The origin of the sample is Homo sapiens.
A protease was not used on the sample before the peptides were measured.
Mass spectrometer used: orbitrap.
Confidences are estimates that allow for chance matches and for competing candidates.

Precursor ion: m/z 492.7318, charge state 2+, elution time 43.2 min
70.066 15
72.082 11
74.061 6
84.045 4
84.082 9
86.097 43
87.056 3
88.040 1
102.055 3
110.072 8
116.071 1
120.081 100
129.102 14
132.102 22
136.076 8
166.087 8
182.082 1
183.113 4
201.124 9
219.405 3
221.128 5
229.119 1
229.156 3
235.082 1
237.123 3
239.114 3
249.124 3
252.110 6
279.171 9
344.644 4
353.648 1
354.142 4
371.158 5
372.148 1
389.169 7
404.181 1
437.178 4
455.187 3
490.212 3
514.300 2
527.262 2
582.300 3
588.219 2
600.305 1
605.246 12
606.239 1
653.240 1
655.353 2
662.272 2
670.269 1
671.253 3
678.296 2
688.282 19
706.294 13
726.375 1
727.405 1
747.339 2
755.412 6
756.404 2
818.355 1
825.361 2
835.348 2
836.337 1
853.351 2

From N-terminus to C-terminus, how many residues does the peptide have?
Its length is 8 residues.

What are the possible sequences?
NHHTDTFL
Estimated probability: 99%

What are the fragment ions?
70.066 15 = ?
72.082 11 = ?
74.061 6 = immonium T
84.045 4 = ?
84.082 9 = ?
86.097 43 = immonium L/I
87.056 3 = a1
88.040 1 = immonium D
102.055 3 = ?
110.072 8 = immonium H
116.071 1 = ?
120.081 100 = immonium F
129.102 14 = ?
132.102 22 = y1
136.076 8 = ?
166.087 8 = ?
182.082 1 = ?
183.113 4 = ?
201.124 9 = ?
219.405 3 = ?
221.128 5 = int. TF-CO
229.119 1 = ?
229.156 3 = ?
235.082 1 = b2-NH3
237.123 3 = ?
239.114 3 = int. HT
249.124 3 = int. TF
252.110 6 = b2
279.171 9 = y2
344.644 4 = b6-H2O++
353.648 1 = b6++
354.142 4 = int. HTD
371.158 5 = b3-H2O
372.148 1 = b3-NH3
389.169 7 = b3
404.181 1 = ?
437.178 4 = ?
455.187 3 = int. HTDT
490.212 3 = b4
514.300 2 = ?
527.262 2 = ?
582.300 3 = ?
588.219 2 = b5-NH3
600.305 1 = ?
605.246 12 = b5
606.239 1 = ?
653.240 1 = ?
655.353 2 = ?
662.272 2 = ?
670.269 1 = ?
671.253 3 = ?
678.296 2 = a6
688.282 19 = b6-H2O
706.294 13 = b6
726.375 1 = ?
727.405 1 = ?
747.339 2 = ?
755.412 6 = ?
756.404 2 = ?
818.355 1 = ?
825.361 2 = a7
835.348 2 = b7-H2O
836.337 1 = b7-NH3
853.351 2 = b7

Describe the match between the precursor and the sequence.
The calculated m/z comes out at 492.7303, for an error of +3.0 ppm.

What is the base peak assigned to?
Assignment for m/z 120.081: immonium F, i.e. the immonium ion of phenylalanine.

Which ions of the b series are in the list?
b2, b3, b4, b5, b6 and b7.